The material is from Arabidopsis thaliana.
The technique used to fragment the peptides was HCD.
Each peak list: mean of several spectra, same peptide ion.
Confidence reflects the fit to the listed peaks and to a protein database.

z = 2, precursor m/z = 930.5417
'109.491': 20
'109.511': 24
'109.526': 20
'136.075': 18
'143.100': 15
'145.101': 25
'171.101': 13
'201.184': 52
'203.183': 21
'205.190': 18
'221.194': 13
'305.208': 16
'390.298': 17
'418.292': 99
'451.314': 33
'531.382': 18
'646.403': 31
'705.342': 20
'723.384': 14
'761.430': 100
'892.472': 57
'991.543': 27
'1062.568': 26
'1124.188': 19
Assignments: 451.314 y(1); 418.292 b(1); 531.382 b(2); 646.403 b(3); 761.430 b(4); 892.472 b(5); 991.543 b(6); 1062.568 b(7); 390.298 a(1); 136.075 Y immonium; 305.208 whole tag
Putative IDs: {"[iTRAQ8plex]-LIDDMVAYALK[iTRAQ8plex]": "99%"}
Modified residues: an iTRAQ 8-plex tag on the N-terminus and an iTRAQ 8-plex tag on K11
Molecular formula: C71[13C]14H142N18[15N]2O23S
Intensity explained: 62%
Backbone bonds with an ion: 8 of 10
Protein: Cytosolic isocitrate dehydrogenase [NADP] (CICDH, Q9SRZ6)
Location: 250-260
Taxon: Arabidopsis thaliana
Order taken from the database: Y8-L10